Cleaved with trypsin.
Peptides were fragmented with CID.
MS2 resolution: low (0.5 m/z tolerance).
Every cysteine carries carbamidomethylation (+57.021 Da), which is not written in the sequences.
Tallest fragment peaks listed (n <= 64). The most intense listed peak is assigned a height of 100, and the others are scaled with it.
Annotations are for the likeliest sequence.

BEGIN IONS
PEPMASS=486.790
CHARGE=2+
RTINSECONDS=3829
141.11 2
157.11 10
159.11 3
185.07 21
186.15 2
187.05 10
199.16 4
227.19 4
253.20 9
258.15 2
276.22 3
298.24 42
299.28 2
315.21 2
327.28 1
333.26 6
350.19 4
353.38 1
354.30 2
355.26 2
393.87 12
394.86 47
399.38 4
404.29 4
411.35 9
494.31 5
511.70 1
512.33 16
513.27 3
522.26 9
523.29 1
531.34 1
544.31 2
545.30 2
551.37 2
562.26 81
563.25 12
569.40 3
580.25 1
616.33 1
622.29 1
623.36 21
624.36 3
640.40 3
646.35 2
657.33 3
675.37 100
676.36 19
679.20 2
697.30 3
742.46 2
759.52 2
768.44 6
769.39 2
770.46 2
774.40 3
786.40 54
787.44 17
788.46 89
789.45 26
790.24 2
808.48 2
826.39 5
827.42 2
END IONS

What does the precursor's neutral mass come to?
In daltons, 971.565, from (m/z − 1.00728) × 2.

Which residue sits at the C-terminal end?
K (lysine).

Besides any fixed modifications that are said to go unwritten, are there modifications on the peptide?
None to report.

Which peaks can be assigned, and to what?
a2+: 157.11
b2+: 185.07
y2-H2O+: 258.15
y2+: 276.22
b3+: 298.24
y3+: 333.26
y8++: 394.86
y4+: 404.29
b4+: 411.35
b5-H2O+: 494.31
b5+: 512.33
b5+ 13C: 513.27
y6+: 562.26
y6+ 13C: 563.25
b6+: 569.40
b7-NH3+: 623.36
b7-NH3+ 13C: 624.36
b7+: 640.40
y7-H2O+: 657.33
y7+: 675.37
y7+ 13C: 676.36
b8+: 697.30
y8+: 788.46
y8+ 13C: 789.45
b9+: 826.39
b9+ 13C: 827.42

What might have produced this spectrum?
1) ALIITGAGEK 99%

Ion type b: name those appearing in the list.
b2, b3, b4, b5, b6, b7, b8 and b9.